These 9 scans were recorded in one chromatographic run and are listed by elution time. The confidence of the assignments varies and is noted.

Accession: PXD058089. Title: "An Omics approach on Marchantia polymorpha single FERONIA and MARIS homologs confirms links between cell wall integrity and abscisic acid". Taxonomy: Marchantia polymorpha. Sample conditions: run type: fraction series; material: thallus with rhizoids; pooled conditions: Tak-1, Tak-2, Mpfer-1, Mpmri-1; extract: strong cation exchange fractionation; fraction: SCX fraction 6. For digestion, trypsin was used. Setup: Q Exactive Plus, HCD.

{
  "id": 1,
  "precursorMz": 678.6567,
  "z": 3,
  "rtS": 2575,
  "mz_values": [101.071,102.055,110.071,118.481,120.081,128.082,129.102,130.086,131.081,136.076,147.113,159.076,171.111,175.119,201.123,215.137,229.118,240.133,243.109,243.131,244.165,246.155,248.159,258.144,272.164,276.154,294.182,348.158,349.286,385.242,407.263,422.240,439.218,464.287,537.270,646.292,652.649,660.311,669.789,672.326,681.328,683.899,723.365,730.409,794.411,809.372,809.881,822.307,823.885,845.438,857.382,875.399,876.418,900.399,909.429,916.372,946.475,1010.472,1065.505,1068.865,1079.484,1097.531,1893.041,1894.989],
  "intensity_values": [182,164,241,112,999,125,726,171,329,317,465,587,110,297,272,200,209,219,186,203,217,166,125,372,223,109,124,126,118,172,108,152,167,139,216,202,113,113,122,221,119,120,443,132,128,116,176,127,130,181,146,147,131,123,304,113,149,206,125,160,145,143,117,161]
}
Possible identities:
1. SAVEKDASSFTDASVDM(+15.99)KK with an M+2 precursor: very high, 99%
Measured neutral mass: 2032.948 Da (M+2 peak)
Residues whose order the peaks leave open: S1-A2, E4-S9, S14-V15, M17-K18
Fragment ions:
ion	m/z
y1	147.113
y3	422.240
y4	537.270
y6	723.365
y7	794.411
y8	909.429
y9	1010.472
b2	159.076
b3	258.144
b9	875.399
y1-H2O	129.102
y1-NH3	130.086
y7-CH4SO	730.409
y8-CH4SO	845.438
y9-CH4SO	946.475
b3-H2O	240.133
b13-H2O^2	646.292
a2	131.081
Imm-E	102.055
Imm-F	120.081

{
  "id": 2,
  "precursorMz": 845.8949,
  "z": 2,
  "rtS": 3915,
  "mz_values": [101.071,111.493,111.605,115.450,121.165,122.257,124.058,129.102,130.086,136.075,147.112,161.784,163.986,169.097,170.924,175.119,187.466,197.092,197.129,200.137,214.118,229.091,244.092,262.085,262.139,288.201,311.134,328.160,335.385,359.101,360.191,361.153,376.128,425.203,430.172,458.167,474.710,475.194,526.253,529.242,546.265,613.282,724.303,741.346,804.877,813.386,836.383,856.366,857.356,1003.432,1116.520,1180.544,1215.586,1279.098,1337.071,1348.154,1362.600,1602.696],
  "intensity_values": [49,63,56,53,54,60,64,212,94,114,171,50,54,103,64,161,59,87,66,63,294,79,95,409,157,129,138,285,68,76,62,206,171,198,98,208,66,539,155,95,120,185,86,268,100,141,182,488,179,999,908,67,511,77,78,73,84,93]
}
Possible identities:
1. VNNM(+15.99)VLFDQSTYDK with an M+1 precursor: very high, 99%
Measured neutral mass: 1689.775 Da (M+1 peak)
Residues whose order the peaks leave open: V1-N2
Fragment ions:
ion	m/z
y1	147.112
y2	262.139
y3	425.203
y4	526.253
y5	613.282
y6	741.346
y7	856.366
y8	1003.432
y9	1116.520
y10	1215.586
b2	214.118
b3	328.160
b4	475.194
y1-H2O	129.102
y1-NH3	130.086
b2-NH3	197.092
b3-NH3	311.134
b4-NH3	458.167
prec-H2O^2	836.383
int. NN	229.091
int. DQ	244.092
int. NM(+15.99)	262.085
int. M(+15.99)VL	360.191
int. NM(+15.99)V	361.153
int. NNM(+15.99)	376.128
Imm-Q	101.071
Imm-Y	136.075

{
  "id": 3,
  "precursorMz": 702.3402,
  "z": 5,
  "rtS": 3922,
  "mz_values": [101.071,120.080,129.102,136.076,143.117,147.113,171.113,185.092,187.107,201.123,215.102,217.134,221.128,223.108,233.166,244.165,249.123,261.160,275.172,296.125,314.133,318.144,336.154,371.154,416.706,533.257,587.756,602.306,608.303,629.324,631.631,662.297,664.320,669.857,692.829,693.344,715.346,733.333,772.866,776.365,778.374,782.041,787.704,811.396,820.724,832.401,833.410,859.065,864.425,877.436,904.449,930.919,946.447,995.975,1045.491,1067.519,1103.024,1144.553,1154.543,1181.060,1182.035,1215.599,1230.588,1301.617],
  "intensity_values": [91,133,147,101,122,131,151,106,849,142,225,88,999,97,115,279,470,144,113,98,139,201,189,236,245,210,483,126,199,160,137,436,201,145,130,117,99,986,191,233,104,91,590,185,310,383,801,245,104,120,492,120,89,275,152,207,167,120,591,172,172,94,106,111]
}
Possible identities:
1. DVPSEPEHVPKDVPSEPEHVPSEGVVAEEEQK with an M+2 precursor: high, 90%
Measured neutral mass: 3506.665 Da (M+2 peak)
Residues whose order the peaks leave open: D1-V2, P3-K11, D12-V13, P14-S15, E16-V20, P21-G24
Fragment ions:
ion	m/z
y1	147.113
y2	275.172
y4	533.257
y5	662.297
y6	733.333
y7	832.401
y7^2	416.706
y12	1301.617
y17^3	631.631
b2	215.102
b11	1215.599
b11^2	608.303
b13^2	715.346
b20^2	1103.024
b24^3	859.065
y1-H2O	129.102
a2	187.107
int. PSE-H2O	296.125
int. PSE	314.133
int. PSEG	371.154
Imm-Q	101.071
y7 isotope	833.410

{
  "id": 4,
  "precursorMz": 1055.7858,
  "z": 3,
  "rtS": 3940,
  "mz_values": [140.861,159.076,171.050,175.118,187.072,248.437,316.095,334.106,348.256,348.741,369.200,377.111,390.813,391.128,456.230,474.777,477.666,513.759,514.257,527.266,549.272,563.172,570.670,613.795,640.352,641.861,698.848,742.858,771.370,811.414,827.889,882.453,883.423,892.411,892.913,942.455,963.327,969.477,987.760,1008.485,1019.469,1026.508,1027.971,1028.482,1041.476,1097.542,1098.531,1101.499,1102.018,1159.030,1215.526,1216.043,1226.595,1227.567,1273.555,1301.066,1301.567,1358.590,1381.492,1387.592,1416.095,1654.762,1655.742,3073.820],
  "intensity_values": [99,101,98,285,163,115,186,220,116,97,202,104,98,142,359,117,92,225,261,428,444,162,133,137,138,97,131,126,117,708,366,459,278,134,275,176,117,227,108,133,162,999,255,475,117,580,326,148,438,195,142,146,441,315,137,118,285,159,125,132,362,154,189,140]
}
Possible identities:
1. GEM(+15.99)GGDGNNN(+0.98)FGDVEGGGSGLEAGSAGNLASGHR with an M+1 precursor: moderate, 75%
2. GEM(+15.99)GGDGNN(+0.98)NFGDVEGGGSGLEAGSAGNLASGHR with an M+1 precursor: very low, 10%
Measured neutral mass: 3164.336 Da (M+1 peak)
Fragment ions, taking the likeliest candidate:
ion	m/z
y1	175.118
y3	369.200
y4	456.230
y5	527.266
y6	640.352
y8	811.414
y9	882.453
y10	969.477
y11	1026.508
y11^2	513.759
y12	1097.542
y12^2	549.272
y13	1226.595
y13^2	613.795
y15^2	698.848
y19	1654.762
y19^2	827.889
y20^2	892.411
y23^2	1027.971
y24^2	1101.499
y25^2	1159.030
y26^2	1216.043
y28^2	1301.567
y30^2	1387.592
y31^2	1416.095
b2	187.072
b3	334.106
b4	391.128
b6	563.172
b10	963.327
b14	1381.492
y11-H2O	1008.485
y20-H2O^2	883.423
y23-NH3^2	1019.469
b3-H2O	316.095
a2	159.076
int. M(+15.99)GGD	377.111
y11^2 isotope	514.257
y20^2 isotope	892.913
y23^2 isotope	1028.482

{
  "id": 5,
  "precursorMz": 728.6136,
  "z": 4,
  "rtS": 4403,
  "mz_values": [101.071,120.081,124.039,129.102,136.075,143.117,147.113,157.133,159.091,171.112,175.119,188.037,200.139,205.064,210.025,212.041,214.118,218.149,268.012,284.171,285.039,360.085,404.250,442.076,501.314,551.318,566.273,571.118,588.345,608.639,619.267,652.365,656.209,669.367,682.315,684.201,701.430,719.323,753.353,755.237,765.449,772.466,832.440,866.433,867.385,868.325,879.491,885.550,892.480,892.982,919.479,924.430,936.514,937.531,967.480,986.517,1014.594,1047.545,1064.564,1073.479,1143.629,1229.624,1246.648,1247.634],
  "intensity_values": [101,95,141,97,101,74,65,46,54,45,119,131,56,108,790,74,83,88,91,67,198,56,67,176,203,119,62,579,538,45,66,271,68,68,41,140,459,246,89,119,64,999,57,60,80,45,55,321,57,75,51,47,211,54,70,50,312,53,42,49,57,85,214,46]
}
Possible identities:
1. GM(+15.99)EDELAKENNKN(+0.98)TAALQGNITFSVAK with an M+1 precursor: very low, 35%
2. GM(+15.99)EDELAKENN(+0.98)KNTAALQGNITFSVAK with an M+1 precursor: very low, 20%
3. GM(+15.99)EDELAKEN(+0.98)NKNTAALQGNITFSVAK with an M+1 precursor: very low, 20%
4. GM(+15.99)EDELAKENNKNTAALQGNITFSVAK with an M+2 precursor: very low, 10%
Measured neutral mass: 2910.425 Da (M+1 peak)
Fragment ions, taking the likeliest candidate:
ion	m/z
y1	147.113
y2	218.149
y4	404.250
y5	551.318
y6	652.365
y7	765.449
y8	879.491
y9	936.514
y10	1064.564
b2	205.064
b16^2	867.385
b20^2	1073.479
y1-H2O	129.102
y2-H2O	200.139
y9-NH3	919.479
y10-NH3	1047.545
Imm-Q	101.071
Imm-F	120.081

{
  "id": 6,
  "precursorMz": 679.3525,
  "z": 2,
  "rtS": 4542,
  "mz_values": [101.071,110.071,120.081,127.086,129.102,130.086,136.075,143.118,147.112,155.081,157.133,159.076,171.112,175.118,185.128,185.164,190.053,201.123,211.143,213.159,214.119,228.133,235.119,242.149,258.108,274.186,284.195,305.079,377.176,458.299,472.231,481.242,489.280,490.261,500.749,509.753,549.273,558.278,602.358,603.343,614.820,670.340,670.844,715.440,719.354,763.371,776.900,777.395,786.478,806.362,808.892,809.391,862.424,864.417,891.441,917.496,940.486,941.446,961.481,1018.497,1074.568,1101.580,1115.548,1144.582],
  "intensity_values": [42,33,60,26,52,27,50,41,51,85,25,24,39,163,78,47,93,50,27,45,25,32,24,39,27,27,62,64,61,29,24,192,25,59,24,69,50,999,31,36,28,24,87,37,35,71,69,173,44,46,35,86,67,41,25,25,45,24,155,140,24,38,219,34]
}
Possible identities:
1. AGLPGPTC(+57.02)LISDR with an M+1 precursor: high, 85%
2. AGLPGPTC(+57.02)IISDR with an M+1 precursor: very low, 10%
Measured neutral mass: 1356.690 Da (M+1 peak)
Residues whose order the peaks leave open: A1-G2, S11-D12
Fragment ions, taking the likeliest candidate:
ion	m/z
y1	175.118
y3	377.176
y4	490.261
y5	603.343
y6	763.371
y7	864.417
y8	961.481
y8^2	481.242
y9	1018.497
y9^2	509.753
y10	1115.548
y10^2	558.278
y11^2	614.820
b3	242.149
y8-H2O^2	472.231
y9-H2O^2	500.749
y10-H2O^2	549.273
a2	101.071
prec-NH3^2	670.340
int. PG-CO	127.086
int. GL-CO	143.118
int. PG	155.081
int. GL	171.112
int. IS	201.123
int. LP	211.143
prec-NH3^2 isotope	670.844

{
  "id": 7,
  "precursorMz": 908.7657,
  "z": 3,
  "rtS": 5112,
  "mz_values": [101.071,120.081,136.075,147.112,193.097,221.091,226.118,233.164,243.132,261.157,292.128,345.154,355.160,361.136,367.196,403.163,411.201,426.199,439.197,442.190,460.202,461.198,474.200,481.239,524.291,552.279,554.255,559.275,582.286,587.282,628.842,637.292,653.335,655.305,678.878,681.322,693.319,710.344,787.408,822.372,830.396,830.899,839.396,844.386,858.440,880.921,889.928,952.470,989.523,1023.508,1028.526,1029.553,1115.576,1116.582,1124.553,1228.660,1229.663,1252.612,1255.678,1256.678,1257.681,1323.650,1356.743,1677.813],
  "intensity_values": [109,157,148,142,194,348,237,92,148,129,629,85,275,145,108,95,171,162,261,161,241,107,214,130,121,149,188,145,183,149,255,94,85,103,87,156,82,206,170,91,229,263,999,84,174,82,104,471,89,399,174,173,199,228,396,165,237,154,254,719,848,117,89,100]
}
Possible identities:
1. GYAFIEYTTPQEAQTAIEQTNGYK with an M+1 precursor: very high, 99%
Measured neutral mass: 2723.275 Da (M+1 peak)
Residues whose order the peaks leave open: G1-Y2, P10-E12, I17-E18, G22-Y23
Fragment ions:
ion	m/z
y1	147.112
y3	367.196
y4	481.239
y5	582.286
y6	710.344
y8	952.470
y9	1023.508
y10	1124.553
y11	1252.612
y12	1323.650
y15	1677.813
y16^2	889.928
b2	221.091
b3	292.128
b4	439.197
b5	552.279
b6	681.322
b7	844.386
y6-NH3	693.319
y15-H2O^2	830.396
y15-NH3^2	830.899
y16-H2O^2	880.921
a2	193.097
a4	411.201
int. PQ	226.118
int. FI-CO	233.164
int. IE	243.132
int. FI	261.157
int. PQE	355.160
int. PQEA	426.199
int. PQEAQ	554.255
int. PQEAQT	655.305
Imm-Q	101.071
Imm-F	120.081
Imm-Y	136.075

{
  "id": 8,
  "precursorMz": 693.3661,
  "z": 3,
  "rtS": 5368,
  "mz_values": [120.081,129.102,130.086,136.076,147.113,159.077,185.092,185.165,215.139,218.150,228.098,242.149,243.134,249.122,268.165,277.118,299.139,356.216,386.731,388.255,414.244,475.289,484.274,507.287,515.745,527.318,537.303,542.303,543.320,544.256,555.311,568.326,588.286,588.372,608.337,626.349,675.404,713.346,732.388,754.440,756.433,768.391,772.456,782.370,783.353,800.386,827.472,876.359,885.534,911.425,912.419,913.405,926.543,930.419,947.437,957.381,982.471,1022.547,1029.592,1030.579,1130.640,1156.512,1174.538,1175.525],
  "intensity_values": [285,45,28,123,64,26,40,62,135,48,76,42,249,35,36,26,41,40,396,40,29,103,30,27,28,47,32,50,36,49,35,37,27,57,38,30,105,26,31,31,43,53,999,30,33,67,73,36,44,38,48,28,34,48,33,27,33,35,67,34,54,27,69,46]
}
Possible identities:
1. LELQDNSFTGSLPSLSGLAK with an M+1 precursor: very high, 99%
Measured neutral mass: 2077.076 Da (M+1 peak)
Residues whose order the peaks leave open: L1-E2, D5-N6, G10-S11, G17-L18
Fragment ions:
ion	m/z
y1	147.113
y2	218.150
y4	388.255
y5	475.289
y6	588.372
y7	675.404
y8	772.456
y8^2	386.731
y9	885.534
y11	1029.592
y12	1130.640
b2	243.134
b3	356.216
b4	484.274
b6	713.346
b7	800.386
b8	947.437
y1-H2O	129.102
y1-NH3	130.086
y8-H2O	754.440
b7-H2O	782.370
b7-NH3	783.353
b8-NH3	930.419
b11-H2O	1174.538
b11-NH3	1175.525
a2	215.139
int. TG	159.077
int. PS	185.092
int. LQ	242.149
int. FT	249.122
int. PSLSGL	555.311
Imm-F	120.081

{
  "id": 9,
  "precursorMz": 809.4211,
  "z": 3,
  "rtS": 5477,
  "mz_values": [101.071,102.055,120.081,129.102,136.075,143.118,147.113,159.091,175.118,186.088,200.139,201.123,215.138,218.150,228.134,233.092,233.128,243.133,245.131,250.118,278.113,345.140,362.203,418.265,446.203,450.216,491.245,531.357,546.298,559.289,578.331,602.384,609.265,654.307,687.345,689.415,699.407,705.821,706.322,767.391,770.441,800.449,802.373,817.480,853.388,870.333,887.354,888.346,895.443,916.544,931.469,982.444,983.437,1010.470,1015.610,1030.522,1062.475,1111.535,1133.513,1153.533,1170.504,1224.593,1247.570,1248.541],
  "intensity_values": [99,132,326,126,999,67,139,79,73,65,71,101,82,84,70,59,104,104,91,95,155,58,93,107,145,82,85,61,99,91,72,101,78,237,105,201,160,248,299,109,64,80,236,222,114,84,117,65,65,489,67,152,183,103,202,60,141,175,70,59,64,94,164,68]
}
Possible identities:
1. LGQM(+15.99)LQDPYANYVVQSALTVAK with an M+1 precursor: very high, 99%
Measured neutral mass: 2425.241 Da (M+1 peak)
Residues whose order the peaks leave open: L1-M4, P8-Y9, T19-V20
Fragment ions:
ion	m/z
y1	147.113
y2	218.150
y4	418.265
y5	531.357
y6	602.384
y7	689.415
y8	817.480
y9	916.544
y10	1015.610
b4	446.203
b5	559.289
b6	687.345
b7	802.373
b9	1062.475
b10	1133.513
b11	1247.570
y1-H2O	129.102
y2-H2O	200.139
y2-NH3	201.123
y8-NH3	800.449
a2	143.118
int. GQ	186.088
int. LT	215.138
int. VQ	228.134
int. NY-CO	250.118
int. NY	278.113
int. YVV	362.203
int. PYANY	609.265
Imm-Q	101.071
Imm-Y	136.075